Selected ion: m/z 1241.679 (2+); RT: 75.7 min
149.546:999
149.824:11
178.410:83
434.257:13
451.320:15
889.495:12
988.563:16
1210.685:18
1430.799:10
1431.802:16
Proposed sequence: (+304.21)-EGPTLSVPM(+15.99)VQGEC(+57.02)LLK(+304.21) [good, 90%]
Modified residues: a TMTpro tag on the N-terminus, oxidation on M9, carbamidomethylation on C14 and a TMTpro tag on K17
Chemical formula: C96[13C]14H186N22[15N]4O33S2
Theoretical neutral mass: 2481.3468 Da
Explained intensity: 7%
Cleavages seen: 4 of 16
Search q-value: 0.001
Measured neutral mass: 2481.343 Da
Order not fixed by the main ion series: G2-S6, P8-L16
What each peak is:
b7: 988.56
y10-64 M+1: 1431.80
y1: 451.32
b1: 434.26
b6: 889.50
y10-64: 1430.80

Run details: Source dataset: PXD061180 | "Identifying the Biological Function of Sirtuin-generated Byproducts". Sample origin: Homo sapiens. Conditions of this sample: strain: HCT116; material: cell lysate; extract: soluble fraction after 48-58 °C heat gradient; multiplexed treatments: water control, O-acetyl-ADP-ribose, ADP-ribose, nicotinamide, NAD, AMP (1 mM each). The enzyme used for digestion was trypsin. Spectra were recorded on Orbitrap Fusion Lumos using HCD fragmentation.